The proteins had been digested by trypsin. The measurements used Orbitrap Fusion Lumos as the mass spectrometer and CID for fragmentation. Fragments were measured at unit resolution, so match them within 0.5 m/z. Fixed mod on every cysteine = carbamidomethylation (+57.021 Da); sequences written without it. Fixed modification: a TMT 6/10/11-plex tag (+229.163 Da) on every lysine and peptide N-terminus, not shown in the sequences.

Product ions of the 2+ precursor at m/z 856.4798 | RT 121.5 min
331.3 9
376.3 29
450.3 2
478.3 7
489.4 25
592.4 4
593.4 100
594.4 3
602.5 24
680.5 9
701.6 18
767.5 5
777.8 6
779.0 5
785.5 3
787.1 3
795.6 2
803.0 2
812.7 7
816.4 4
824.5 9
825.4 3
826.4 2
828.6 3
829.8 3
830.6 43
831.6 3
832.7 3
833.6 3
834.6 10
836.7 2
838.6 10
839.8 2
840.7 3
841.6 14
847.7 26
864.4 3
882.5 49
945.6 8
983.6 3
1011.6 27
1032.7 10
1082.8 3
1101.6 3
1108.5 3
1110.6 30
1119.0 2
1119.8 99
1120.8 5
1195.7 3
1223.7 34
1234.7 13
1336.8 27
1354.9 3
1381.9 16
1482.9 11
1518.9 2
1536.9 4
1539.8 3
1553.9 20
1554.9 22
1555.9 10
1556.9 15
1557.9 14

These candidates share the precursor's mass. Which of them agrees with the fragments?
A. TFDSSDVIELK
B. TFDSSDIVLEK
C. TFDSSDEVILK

C.

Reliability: firm, 99%
Ion assignments:
376.3 → y1
489.4 → y2
602.5 → y3
701.6 → y4
830.6 → y5
945.6 → y6
1032.7 → y7
1119.8 → y8
1234.7 → y9
1381.9 → y10
331.3 → b1
478.3 → b2
593.4 → b3
680.5 → b4
767.5 → b5
882.5 → b6
1011.6 → b7
1110.6 → b8
1223.7 → b9
1336.8 → b10
812.7 → y5-H2O
1101.6 → y8-H2O
864.4 → b6-H2O
450.3 → a2
983.6 → a7
1195.7 → a9
847.7 → p-H2O++
594.4 → b3 M+1
831.6 → y5 M+1
1120.8 → y8 M+1